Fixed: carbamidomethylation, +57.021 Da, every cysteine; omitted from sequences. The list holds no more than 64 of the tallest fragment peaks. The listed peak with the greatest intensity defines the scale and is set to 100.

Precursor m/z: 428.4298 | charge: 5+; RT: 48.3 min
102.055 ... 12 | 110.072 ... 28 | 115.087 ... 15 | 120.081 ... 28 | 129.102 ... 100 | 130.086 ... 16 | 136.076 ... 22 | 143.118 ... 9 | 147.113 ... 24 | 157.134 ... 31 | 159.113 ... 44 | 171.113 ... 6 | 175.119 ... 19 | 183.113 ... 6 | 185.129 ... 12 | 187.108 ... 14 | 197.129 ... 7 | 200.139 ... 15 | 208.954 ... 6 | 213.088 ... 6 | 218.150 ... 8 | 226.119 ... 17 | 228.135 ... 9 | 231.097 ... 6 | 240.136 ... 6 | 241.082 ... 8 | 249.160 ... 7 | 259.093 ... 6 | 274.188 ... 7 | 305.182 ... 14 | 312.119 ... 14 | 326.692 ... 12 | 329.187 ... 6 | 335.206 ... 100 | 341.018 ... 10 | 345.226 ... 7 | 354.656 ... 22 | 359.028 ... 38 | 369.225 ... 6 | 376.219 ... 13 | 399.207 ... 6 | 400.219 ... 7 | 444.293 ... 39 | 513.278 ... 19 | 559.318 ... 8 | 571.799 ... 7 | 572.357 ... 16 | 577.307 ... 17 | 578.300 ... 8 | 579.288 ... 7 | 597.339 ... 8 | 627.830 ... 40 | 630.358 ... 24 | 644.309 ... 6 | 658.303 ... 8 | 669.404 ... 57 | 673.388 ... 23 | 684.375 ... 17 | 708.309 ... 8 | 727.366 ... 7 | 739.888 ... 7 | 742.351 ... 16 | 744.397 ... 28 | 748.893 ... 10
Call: LAAKEEELTQLK[Formyl]NEHASAK 0.45; alternatively LAAKEEELT[Formyl]QLKNEHASAK 0.35
Fragment assignments, taking the likeliest candidate:
y1 147.113
y2 218.150
y3 305.182
y4 376.219
y5 513.278
y10^2 577.307
y11^2 627.830
y12^2 684.375
b2 185.129
b13^2 748.893
y1-H2O 129.102
y1-NH3 130.086
y2-H2O 200.139
b13-H2O^2 739.888
a2 157.134
internal-AAKE 400.219
immonium E 102.055
immonium H 110.072

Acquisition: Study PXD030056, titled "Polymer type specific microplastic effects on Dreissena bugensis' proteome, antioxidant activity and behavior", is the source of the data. The sample is from Dreissena rostriformis bugensis. Recorded for this sample: material: digestive gland. Protease: trypsin. Instrument used: Q Exactive HF-X.